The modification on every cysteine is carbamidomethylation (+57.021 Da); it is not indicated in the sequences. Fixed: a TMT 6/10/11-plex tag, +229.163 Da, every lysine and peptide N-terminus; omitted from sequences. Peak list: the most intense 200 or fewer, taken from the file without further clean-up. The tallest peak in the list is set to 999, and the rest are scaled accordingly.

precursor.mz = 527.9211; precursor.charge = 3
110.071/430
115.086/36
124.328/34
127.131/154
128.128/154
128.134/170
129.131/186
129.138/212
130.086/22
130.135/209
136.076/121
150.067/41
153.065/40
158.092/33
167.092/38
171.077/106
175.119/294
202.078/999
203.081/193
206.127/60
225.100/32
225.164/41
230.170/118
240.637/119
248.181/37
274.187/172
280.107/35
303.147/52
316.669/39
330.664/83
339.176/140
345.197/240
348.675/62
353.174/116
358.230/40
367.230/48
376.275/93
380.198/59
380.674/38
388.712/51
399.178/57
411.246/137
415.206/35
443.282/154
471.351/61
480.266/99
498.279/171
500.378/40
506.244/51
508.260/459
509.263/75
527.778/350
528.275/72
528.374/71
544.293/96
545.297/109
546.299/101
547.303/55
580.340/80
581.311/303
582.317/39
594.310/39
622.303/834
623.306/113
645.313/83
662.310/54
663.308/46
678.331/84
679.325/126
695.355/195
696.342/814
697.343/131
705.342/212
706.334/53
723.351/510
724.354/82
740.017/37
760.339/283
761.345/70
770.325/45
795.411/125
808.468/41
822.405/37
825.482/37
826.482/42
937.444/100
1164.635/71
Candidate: DYNTVDM[+15.9949]SHVR (near certain)
Modifications: oxidation on M7
Formula: C63[13C]4H105N18[15N]O23S
Calculated monoisotopic mass: 1580.7456 Da
Precursor error: -2.6 ppm
Matched intensity: 64%
Backbone bonds with an ion: 10 of 10
Neutral mass: 1580.741 Da
Fragment ions:
110.071,Imm-H
127.131,reporter ion
128.128,reporter ion
128.134,reporter ion
129.131,reporter ion
129.138,reporter ion
130.135,reporter ion
136.076,Imm-Y
158.092,y1-NH3
175.119,y1
206.127,y3(2+)
225.100,int. SH
230.170,intact tag
240.637,y4-H2O(2+)
274.187,y2
345.197,b1
348.675,y6-CH4SO(2+)
380.674,y6(2+)
411.246,y3
480.266,a2
498.279,y4
508.260,b2
509.263,b2 isotope
581.311,y5-CH4SO
582.317,y5-CH4SO isotope
594.310,a3
622.303,b3
623.306,b3 isotope
645.313,y5
695.355,a4
696.342,y6-CH4SO
697.343,y6-CH4SO isotope
705.342,b4-H2O
723.351,b4
724.354,b4 isotope
760.339,y6
761.345,y6 isotope
795.411,y7-CH4SO
937.444,b6

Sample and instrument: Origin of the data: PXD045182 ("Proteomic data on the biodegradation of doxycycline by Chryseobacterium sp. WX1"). Source species: Chryseobacterium sp. P567. Sample conditions: strain: WX1; material: cells; time: 24 h; medium: doxycycline degradation medium. The sample was digested using trypsin. MS instrument: Orbitrap Exploris 480 | fragmentation: HCD.